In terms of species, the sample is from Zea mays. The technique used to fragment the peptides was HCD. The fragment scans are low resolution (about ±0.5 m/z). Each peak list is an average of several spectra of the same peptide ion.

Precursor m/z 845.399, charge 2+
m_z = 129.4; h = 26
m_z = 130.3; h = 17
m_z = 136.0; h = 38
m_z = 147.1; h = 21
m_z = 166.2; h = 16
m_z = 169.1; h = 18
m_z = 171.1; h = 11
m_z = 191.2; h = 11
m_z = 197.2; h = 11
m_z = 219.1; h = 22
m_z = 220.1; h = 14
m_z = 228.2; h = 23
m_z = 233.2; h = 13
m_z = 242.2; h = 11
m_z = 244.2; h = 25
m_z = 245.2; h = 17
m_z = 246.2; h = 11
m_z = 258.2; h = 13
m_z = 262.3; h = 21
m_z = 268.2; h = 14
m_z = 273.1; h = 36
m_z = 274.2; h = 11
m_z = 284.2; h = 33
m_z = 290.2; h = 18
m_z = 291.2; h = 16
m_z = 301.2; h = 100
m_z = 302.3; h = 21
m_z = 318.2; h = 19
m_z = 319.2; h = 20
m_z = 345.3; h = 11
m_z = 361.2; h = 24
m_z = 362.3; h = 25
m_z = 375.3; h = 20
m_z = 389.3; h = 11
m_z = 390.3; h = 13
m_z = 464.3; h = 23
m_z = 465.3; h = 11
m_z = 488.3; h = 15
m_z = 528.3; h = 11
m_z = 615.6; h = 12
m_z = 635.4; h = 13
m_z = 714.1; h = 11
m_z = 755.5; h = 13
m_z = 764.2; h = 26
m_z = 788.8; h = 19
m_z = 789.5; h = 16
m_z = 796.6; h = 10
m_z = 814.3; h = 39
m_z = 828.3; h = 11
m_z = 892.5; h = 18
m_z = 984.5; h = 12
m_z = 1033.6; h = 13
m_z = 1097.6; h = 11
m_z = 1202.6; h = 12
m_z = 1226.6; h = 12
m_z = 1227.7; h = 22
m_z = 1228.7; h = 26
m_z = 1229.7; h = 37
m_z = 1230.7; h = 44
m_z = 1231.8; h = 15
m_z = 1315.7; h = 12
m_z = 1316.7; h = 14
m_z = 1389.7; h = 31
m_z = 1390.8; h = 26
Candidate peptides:
- YHYENANYFLLDK	0.99
Mods: none
Formula: C80H108N18O23
Calculated mass: 1688.7835 Da
Stretches of unproven order: N5-N7
Fragment annotation: 301.2 (b2), 273.1 (a2), 1389.7 (y11), 764.2 (y12++), 1390.8 (y11 iso1), 244.2 (y2-H2O), 464.3 (b3), 147.1 (y1), 262.3 (y2), 375.3 (y3), 892.5 (b7), 488.3 (y4), 635.4 (y5), 1226.6 (y10), 1315.7 (b10), 1202.6 (b9), 1097.6 (y9)